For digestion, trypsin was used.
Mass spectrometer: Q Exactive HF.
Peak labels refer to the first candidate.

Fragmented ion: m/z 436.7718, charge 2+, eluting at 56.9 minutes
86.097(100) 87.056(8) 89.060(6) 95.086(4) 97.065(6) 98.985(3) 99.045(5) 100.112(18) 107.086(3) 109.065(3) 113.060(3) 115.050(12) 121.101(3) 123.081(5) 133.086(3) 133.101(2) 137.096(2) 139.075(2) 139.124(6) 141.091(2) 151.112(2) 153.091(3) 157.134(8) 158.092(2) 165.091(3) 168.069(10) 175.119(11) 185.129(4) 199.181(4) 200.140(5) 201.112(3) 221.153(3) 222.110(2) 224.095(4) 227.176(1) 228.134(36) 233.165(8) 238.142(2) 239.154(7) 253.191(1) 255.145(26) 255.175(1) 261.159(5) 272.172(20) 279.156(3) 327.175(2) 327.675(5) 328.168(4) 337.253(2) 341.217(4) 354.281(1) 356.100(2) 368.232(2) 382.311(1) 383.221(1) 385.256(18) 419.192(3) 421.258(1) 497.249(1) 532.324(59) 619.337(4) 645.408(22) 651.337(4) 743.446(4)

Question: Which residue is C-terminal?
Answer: The residue is arginine (R).

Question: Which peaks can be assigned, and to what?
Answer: 86.097: imm. L/I, 532.324: y4, 228.134: b2, 255.145: y2-NH3, 645.408: y5, 272.172: y2, 385.256: y3, 115.050: b1, 175.119: y1, 233.165: int(LF-CO), 87.056: a1, 200.140: a2, 261.159: int(LF), 199.181: int(LL-CO), 341.217: b3, 158.092: y1-NH3, 368.232: y3-NH3, 227.176: int(LL)

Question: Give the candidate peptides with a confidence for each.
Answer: [Carbamyl]-ALLFIPR
Probability: 90%
Competing matches: none

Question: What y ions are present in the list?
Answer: y1, y2, y3, y4 and y5.

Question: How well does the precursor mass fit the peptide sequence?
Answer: That is an error of +1.2 ppm, since the calculated m/z is 436.7713.